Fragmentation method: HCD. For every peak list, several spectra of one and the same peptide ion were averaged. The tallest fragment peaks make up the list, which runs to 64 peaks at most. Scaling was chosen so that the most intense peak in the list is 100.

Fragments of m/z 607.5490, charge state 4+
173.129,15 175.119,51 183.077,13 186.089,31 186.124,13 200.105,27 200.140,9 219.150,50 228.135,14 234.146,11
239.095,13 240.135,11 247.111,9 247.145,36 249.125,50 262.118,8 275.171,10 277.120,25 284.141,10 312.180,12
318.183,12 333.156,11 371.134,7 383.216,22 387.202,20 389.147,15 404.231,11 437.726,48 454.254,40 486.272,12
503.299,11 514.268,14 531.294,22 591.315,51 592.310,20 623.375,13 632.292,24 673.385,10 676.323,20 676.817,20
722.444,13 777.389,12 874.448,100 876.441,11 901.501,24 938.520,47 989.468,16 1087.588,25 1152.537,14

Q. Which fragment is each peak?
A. y(1) 175.119, internal-AN 186.089, internal-AQ 200.105, internal-NL-CO 200.140, a(2) 219.150, internal-NL 228.135, b(2) 247.145, internal-FN 262.118, internal-PW 284.141, y(2) 312.180, b(3) 318.183, internal-FAN 333.156, y(3) 383.216, y(7)^2 437.726, y(4) 454.254, a(5) 503.299, b(5)-NH3 514.268, b(5) 531.294, y(5) 591.315, y(5) iso1 592.310, y(10)-NH3^2 632.292, y(11)^2 676.323, y(11)^2 iso1 676.817, y(6) 777.389, y(7) 874.448, y(8) 989.468, y(9) 1152.537

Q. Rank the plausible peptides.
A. VFANVFNGNLAQYDPWHAAHR (confident, 99%)

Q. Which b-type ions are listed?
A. b2, b3 and b5.

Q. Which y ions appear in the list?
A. y1, y2, y3, y4, y5, y6, y7, y8, y9 and y11.

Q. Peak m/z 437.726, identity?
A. At m/z 437.726 the ion is y(7)^2, which denotes the last 7 residues (PWHAAHR), charge 2+.

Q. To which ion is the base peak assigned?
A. m/z 874.448 is due to y(7), that is, the last 7 residues (PWHAAHR), charge 1+.